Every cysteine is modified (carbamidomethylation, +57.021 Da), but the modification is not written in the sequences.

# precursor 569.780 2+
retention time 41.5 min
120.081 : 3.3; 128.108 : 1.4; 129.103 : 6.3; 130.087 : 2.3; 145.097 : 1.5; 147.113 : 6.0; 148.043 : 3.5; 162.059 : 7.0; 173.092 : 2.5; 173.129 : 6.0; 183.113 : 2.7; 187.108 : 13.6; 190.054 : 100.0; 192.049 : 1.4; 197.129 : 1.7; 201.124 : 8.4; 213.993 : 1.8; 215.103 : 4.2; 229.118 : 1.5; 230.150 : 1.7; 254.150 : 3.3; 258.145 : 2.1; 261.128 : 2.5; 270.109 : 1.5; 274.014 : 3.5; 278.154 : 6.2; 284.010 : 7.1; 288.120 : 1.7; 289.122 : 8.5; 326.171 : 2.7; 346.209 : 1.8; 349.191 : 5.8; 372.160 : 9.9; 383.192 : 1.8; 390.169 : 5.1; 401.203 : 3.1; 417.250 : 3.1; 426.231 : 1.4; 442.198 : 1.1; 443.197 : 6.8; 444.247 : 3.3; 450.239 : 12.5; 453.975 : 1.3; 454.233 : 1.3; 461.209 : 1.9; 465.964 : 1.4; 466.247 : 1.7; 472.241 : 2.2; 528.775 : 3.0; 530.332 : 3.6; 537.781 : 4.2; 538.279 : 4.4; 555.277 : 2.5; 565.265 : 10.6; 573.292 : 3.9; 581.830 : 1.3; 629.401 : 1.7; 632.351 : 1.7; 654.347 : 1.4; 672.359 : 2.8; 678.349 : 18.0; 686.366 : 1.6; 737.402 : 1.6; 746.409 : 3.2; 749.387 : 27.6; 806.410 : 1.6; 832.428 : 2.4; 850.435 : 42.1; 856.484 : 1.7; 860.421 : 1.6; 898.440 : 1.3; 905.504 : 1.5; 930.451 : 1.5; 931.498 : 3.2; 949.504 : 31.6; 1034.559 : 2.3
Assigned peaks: 147.113 is y1 +K; 278.154 is y2 +M; 349.191 is y3 +A; 450.239 is y4 +T; 565.265 is y5 +D; 678.349 is y6 +L; 749.387 is y7 +A; 850.435 is y8 +T; 949.504 is y9 +V; 190.054 is b1 +(ac)-M(ox); 289.122 is b2 +V; 390.169 is b3 +T; 461.209 is b4 +A; 129.103 is y1-18; 130.087 is y1-17; 832.428 is y8-18; 931.498 is y9-18; 466.247 is y9-18^2; 326.171 is b3-64; 372.160 is b3-18; 443.197 is b4-18; 162.059 is a1; 261.128 is a2; 537.781 is precursor-64^2; 145.097 is int. TA-28; 173.092 is int. TA; 173.129 is int. VT-28; 183.113 is int. VT-18; 201.124 is int. VT; 229.118 is int. LD; 270.109 is int. DTA-18; 288.120 is int. DTA; 401.203 is int. TALD; 538.279 is precursor-64^2 isotope
Peptide call: (ac)-M(ox)VTALDTAMK
Conf.: 0.99
Alternatives: none
PTMs: acetylation on the N-terminus and oxidation on M1
Monoisotopic mass: 1137.5410 Da
Intensity explained: 77%
Bond coverage: 9 of 9
Source protein: Bridging integrator 3 (BIN3, Q9NQY0)
Order not fixed by the main ion series: none

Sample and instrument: The sample was prepared from Homo sapiens. Method used for fragmentation: HCD.